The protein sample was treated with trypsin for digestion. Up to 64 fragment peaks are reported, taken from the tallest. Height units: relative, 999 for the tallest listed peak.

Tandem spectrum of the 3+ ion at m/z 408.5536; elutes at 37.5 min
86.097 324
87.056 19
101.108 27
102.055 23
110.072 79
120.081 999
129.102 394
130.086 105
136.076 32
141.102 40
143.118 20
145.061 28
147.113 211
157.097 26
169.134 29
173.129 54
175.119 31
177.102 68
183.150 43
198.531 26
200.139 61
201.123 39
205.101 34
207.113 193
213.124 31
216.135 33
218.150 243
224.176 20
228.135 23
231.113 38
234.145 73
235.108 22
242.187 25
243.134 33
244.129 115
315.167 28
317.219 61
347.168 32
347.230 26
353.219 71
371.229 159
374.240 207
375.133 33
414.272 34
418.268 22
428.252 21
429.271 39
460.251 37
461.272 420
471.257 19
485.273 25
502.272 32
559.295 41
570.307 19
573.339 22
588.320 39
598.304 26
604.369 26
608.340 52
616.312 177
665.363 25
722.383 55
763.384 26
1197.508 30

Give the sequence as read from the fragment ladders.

The neutral mass calculated from the precursor m/z 408.5536 and charge 3+ is 1222.639 Da.

y series, C-terminal end first, starting from the mass of water plus a proton (19.018):
y1 147.113: +128.095 = K
y2 218.150: +71.037 = A
y3 317.219: +99.069 = V
y4 374.240: +57.021 = G
y5 461.272: +87.032 = S
y6 608.340: +147.068 = F
y7 665.363: +57.023 = G
y8 722.383: +57.020 = G
From the final y ion to the whole peptide (MH+): 501.26 = a gap, left open

b ladder (N-terminus first), start = proton (1.007):
b2 242.187: +241.180 = a gap that fits K + L/I (order open)
b3 371.229: +129.042 = E
b4 502.272: +131.043 = M
b5 559.295: +57.023 = G
b6 616.312: +57.017 = G
b7 763.384: +147.072 = F

Reading, N- to C-terminus: <241.180>EMGGFSGVAK (unresolved stretches are given as masses).

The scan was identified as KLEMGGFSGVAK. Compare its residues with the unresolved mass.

241.180 = KL (calculated 241.179)
The whole peptide comes to 1222.638 Da, against 1222.639 measured.

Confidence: near certain
Explained peaks: 147.113 [y1]; 218.150 [y2]; 317.219 [y3]; 374.240 [y4]; 461.272 [y5]; 608.340 [y6]; 665.363 [y7]; 722.383 [y8]; 242.187 [b2]; 371.229 [b3]; 502.272 [b4]; 559.295 [b5]; 616.312 [b6]; 763.384 [b7]; 129.102 [y1-H2O]; 130.086 [y1-NH3]; 200.139 [y2-H2O]; 201.123 [y2-NH3]; 224.176 [b2-H2O]; 353.219 [b3-H2O]; 598.304 [b6-H2O]; 101.108 [a1]; 588.320 [a6]; 145.061 [int SG]; 157.097 [int GV]; 207.113 [int FS-CO]; 228.135 [int GVA]; 235.108 [int FS]; 243.134 [int LE]; 244.129 [int SGV]; 315.167 [int SGVA]; 375.133 [int EMGG]; 86.097 [imm(L/I)]; 102.055 [imm(E)]; 120.081 [imm(F)]